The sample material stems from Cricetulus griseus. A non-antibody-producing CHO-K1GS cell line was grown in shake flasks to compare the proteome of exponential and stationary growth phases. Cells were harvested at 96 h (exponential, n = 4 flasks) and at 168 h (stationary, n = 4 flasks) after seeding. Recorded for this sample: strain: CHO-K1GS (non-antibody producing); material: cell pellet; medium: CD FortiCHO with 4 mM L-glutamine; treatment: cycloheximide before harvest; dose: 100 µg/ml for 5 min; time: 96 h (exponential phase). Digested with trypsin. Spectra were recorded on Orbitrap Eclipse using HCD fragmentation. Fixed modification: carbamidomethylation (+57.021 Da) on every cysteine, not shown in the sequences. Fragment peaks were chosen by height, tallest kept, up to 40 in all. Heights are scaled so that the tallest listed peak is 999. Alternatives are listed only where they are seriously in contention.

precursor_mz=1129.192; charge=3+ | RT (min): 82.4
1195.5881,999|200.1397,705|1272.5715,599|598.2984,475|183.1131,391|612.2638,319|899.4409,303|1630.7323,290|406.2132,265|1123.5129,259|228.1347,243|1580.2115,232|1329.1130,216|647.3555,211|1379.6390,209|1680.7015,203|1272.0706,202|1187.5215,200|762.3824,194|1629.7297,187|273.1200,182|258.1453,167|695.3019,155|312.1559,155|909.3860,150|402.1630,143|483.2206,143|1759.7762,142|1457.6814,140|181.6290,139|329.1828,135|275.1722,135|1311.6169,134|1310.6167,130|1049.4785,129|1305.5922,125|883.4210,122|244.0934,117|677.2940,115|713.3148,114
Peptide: QVTGNETLGLEEQDLEGDFDPAQHDQLMQK (prob. 90%)
Calculated mass: 3384.5416 Da | Cleavages seen: 12 of 29 | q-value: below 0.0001 | Neutral mass: 3384.554 Da
Identified fragments:
a2	200.1397
b2	228.1347
int. NE	244.0934
y2-NH3	258.1453
int. TGN	273.1200
y2	275.1722
b3-NH3	312.1559
b3	329.1828
int. TGNE	402.1630
y3	406.2132
b5-NH3	483.2206
y10++	598.2984
b6-NH3	612.2638
y5	647.3555
b7-NH3	713.3148
y6	762.3824
b9-NH3	883.4210
y7	899.4409
precursor-NH3+++	1123.5129
y10	1195.5881
y22++	1272.0706
y22++ isotope	1272.5715
y11	1310.6167
y11 isotope	1311.6169
y12	1457.6814
y14	1629.7297
y14 isotope	1630.7323